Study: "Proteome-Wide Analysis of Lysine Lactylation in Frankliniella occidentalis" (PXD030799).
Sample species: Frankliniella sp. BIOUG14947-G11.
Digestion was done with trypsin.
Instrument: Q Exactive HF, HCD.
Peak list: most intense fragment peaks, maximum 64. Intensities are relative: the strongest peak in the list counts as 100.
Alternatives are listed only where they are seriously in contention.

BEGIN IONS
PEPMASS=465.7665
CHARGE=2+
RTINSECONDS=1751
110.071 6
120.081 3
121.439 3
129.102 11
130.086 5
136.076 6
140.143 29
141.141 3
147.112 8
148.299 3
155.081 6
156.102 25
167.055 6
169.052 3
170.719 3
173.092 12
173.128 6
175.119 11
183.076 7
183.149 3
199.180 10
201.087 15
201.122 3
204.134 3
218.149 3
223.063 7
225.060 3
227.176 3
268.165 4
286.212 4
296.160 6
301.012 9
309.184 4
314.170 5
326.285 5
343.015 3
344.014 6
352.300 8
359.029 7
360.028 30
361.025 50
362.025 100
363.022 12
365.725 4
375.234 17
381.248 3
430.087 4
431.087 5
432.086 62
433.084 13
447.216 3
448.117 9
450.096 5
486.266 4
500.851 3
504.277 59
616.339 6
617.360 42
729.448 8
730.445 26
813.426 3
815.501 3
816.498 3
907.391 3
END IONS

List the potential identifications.
EALIEK[Lactyl]R
Match confidence: probable

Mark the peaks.
y3 (504.277); y4 (617.360); y5 (730.445); y2 (375.234); b2 (201.087); a2 (173.092); y1 (175.119); b2-H2O (183.076); b3-H2O (296.160); b3 (314.170); y4^2+ (309.184); y3-H2O (486.266); y5^2+ (365.725)